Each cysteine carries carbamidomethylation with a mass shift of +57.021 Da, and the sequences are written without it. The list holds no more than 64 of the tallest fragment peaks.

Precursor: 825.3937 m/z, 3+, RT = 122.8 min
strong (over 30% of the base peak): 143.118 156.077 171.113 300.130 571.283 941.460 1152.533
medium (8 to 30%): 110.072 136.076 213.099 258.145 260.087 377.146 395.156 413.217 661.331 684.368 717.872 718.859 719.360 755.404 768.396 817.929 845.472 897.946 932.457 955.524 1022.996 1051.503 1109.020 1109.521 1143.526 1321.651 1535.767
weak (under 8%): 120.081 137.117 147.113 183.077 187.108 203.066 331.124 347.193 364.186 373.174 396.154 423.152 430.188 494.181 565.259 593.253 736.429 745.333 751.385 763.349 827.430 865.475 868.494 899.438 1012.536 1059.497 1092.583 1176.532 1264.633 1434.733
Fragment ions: 110.072: immonium H, 136.076: immonium Y, 143.118: a2, 156.077: y1, 171.113: b2, 187.108: internal-VS, 203.066: internal-SD, 213.099: y2, 258.145: b3, 260.087: internal-SDG, 300.130: y3, 373.174: b4, 413.217: y4, 423.152: internal-SDGY, 565.259: a6, 571.283: y6, 593.253: b6, 661.331: y14^2, 684.368: y7, 717.872: y15^2, 755.404: y8, 768.396: y16^2, 817.929: y17^2, 868.494: y9, 897.946: y18^2, 932.457: y19-H2O^2, 941.460: y19^2, 955.524: y10, 1022.996: y20^2, 1051.503: y21^2, 1092.583: y11, 1109.020: y22^2, 1109.521: y22^2 iso1, 1143.526: y23-H2O^2, 1152.533: y23^2, 1264.633: y13, 1321.651: y14, 1434.733: y15
Suggested sequence: AVSDGYSCVTLGGDHSLAIGTISGH - 99%
Precursor mass error: +2.0 ppm | Matched intensity: 78% | Neutral mass: 2473.159 Da | Order not shown by the fragments: A1-V2, G13-D14, G20-T21

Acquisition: Taxonomy: Homo sapiens. The sample: material: prostate tissue, FFPE radical prostatectomy; extract: whole cell protein extract, FASP digest; method: super-SILAC spike-in, SAX fractionation, Q Exactive. Spectra were acquired by HCD fragmentation.